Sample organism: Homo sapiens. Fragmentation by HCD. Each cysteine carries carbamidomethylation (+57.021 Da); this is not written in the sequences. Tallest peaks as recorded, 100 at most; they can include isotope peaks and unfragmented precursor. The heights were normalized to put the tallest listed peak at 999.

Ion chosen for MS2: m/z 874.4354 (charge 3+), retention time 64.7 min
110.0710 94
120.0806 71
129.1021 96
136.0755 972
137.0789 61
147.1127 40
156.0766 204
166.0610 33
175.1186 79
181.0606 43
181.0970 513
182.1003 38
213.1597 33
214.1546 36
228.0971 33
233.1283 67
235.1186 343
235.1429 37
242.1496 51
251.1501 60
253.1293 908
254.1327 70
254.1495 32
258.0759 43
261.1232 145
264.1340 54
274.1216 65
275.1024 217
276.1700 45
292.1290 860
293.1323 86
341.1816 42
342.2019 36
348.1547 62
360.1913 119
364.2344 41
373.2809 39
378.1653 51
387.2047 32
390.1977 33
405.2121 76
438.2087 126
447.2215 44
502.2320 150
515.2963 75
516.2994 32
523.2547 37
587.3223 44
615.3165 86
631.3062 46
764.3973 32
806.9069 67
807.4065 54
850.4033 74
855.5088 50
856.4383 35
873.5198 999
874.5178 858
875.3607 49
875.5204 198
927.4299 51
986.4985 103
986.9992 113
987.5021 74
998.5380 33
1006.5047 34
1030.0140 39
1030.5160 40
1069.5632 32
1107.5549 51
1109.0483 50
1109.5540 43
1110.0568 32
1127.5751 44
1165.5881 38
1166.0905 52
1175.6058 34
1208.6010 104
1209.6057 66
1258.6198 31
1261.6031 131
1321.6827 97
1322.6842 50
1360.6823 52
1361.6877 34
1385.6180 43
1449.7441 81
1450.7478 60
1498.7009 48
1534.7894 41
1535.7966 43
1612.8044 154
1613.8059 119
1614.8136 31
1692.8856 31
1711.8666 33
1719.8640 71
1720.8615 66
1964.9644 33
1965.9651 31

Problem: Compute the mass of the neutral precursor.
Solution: The calculation (m/z − 1.00728) × 3 returns 2620.284 Da.

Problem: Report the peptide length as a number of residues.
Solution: A total of 23 residues.

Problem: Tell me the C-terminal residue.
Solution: Histidine, H.

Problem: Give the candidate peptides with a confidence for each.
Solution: {"YQLGTSPYVYQLTTRPVTDGQPH": 0.99}

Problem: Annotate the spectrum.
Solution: 110.0710 immonium H, 136.0755 immonium Y, 137.0789 immonium Y iso1, 156.0766 y_1, 214.1546 internal QL-CO, 233.1283 internal PY-CO, 235.1186 y_2-H2O, 242.1496 internal QL, 253.1293 y_2, 254.1327 y_2 iso1, 261.1232 internal PY, 264.1340 a_2, 274.1216 b_2-H2O, 275.1024 b_2-NH3, 292.1290 b_2, 293.1323 b_2 iso1, 348.1547 internal SPY, 360.1913 internal PYV, 387.2047 b_3-H2O, 405.2121 b_3, 438.2087 y_4, 447.2215 internal SPYV, 523.2547 internal PYVY, 764.3973 internal PYVYQL, 806.9069 y_14++, 807.4065 y_14++ iso1, 850.4033 y_8, 856.4383 y_15++, 986.4985 y_17++, 986.9992 y_17++ iso1, 987.5021 y_17++ iso2, 1006.5047 y_9, 1030.0140 y_18++, 1030.5160 y_18++ iso1, 1107.5549 y_10, 1109.0483 y_20++, 1109.5540 y_20++ iso1, 1110.0568 y_20++ iso2, 1165.5881 y_21++, 1166.0905 y_21++ iso1, 1208.6010 y_11, 1209.6057 y_11 iso1, 1321.6827 y_12, 1322.6842 y_12 iso1, 1449.7441 y_13, 1450.7478 y_13 iso1, 1612.8044 y_14, 1613.8059 y_14 iso1, 1614.8136 y_14 iso2, 1711.8666 y_15

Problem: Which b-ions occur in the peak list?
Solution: b2 and b3.

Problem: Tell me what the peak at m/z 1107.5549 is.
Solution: The peak at m/z 1107.5549 is y_10: the last 10 residues (TRPVTDGQPH), charge 1+.

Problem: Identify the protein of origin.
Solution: Contactin-associated protein 1 (CNTNAP1, P78357), residues 1122 to 1144.

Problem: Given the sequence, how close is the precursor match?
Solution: The m/z calculates to 874.4380, so the error is -3.0 ppm.